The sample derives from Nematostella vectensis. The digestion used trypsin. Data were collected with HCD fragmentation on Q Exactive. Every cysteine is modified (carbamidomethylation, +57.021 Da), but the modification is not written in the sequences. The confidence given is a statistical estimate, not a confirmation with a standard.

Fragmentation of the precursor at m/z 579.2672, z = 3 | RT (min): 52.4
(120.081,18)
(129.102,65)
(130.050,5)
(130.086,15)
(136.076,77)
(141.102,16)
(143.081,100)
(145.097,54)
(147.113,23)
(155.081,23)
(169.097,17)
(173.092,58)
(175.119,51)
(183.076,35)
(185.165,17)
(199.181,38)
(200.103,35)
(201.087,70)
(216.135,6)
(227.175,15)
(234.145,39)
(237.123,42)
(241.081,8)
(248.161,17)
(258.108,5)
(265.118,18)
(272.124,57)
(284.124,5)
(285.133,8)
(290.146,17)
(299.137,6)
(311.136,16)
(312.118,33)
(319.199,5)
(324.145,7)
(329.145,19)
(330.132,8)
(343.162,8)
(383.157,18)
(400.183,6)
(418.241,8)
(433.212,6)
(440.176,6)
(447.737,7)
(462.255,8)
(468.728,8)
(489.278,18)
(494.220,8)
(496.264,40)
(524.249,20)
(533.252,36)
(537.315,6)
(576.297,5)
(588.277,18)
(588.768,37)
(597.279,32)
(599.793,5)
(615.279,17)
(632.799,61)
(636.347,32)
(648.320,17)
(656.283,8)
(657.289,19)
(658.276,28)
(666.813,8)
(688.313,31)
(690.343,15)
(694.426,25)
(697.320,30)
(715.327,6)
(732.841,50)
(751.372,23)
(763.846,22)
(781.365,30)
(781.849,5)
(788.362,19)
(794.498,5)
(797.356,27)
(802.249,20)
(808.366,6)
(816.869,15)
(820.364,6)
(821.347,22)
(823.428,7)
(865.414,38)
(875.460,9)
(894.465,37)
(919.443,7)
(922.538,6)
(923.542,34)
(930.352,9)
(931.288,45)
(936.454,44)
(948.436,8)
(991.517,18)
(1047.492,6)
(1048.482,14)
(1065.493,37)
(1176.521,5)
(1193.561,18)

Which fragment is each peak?
175.119 -> y1 +R, 290.146 -> y2 +D, 418.241 -> y3 +K, 489.278 -> y4 +A, 636.347 -> y5 +F, 751.372 -> y6 +D, 865.414 -> y7 +N, 433.212 -> y7 2+, 936.454 -> y8 +A, 468.728 -> y8 2+, 1065.493 -> y9 +E, 533.252 -> y9 2+, 1193.561 -> y10 +Q, 597.279 -> y10 2+, 632.799 -> y11 2+ +A, 697.320 -> y12 2+ +E, 732.841 -> y13 2+ +A, 797.356 -> y14 2+ +E, 143.081 -> b2 +AA, 272.124 -> b3 +E, 343.162 -> b4 +A, 1047.492 -> y9-H2O, 524.249 -> y9-H2O 2+, 1176.521 -> y10-NH3, 588.277 -> y10-H2O 2+, 588.768 -> y10-NH3 2+, 688.313 -> y12-H2O 2+, 788.362 -> y14-H2O 2+, 311.136 -> int. EAQ-H2O, 312.118 -> int. EAE-H2O, 329.145 -> int. EAQ, 330.132 -> int. EAE, 400.183 -> int. AEAQ, 120.081 -> imm F

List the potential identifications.
AAEAEAQEANDFAKDR
Certainty: 99%
Next best: -

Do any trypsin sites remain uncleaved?
Uncut after K14; total 1.

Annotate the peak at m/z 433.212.
That peak, m/z 433.212, is y7 2+: the last 7 residues (NDFAKDR), charge 2+.